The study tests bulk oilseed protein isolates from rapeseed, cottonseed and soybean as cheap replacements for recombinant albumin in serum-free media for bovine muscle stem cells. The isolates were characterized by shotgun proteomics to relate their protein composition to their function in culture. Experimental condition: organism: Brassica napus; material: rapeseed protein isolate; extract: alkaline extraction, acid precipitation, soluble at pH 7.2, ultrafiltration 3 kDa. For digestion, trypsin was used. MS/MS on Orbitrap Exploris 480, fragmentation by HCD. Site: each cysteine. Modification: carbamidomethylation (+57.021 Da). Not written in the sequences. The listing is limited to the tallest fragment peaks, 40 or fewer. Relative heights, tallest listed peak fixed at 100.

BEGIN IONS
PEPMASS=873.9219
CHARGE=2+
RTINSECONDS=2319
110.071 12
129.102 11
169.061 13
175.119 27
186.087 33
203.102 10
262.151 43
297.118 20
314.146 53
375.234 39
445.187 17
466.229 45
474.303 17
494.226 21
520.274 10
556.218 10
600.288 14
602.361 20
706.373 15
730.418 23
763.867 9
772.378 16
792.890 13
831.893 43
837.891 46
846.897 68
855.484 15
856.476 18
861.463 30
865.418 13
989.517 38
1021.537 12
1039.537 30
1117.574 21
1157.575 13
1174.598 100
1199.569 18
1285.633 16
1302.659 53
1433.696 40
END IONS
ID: GQQMQGQQMQQVISR
Assignment confidence: 0.99
Modified residues: none
Chemical formula: C69H119N25O24S2
Theoretical neutral mass: 1745.8301 Da
Mass error: -0.5 ppm
Share of listed intensity explained: 60%
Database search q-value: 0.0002
Observed mass: 1745.829 Da
Annotated peaks:
1174.598	y10
1302.659	y11
314.146	b3
262.151	y2
1433.696	y12
375.234	y3
989.517	y8
186.087	b2
861.463	y7
175.119	y1
730.418	y6
1117.574	y9
297.118	b3-NH3
602.361	y5
474.303	y4
445.187	b4
1285.633	y11-NH3
772.378	y13-H2O^2
1157.575	y10-NH3
169.061	b2-NH3
556.218	b5-NH3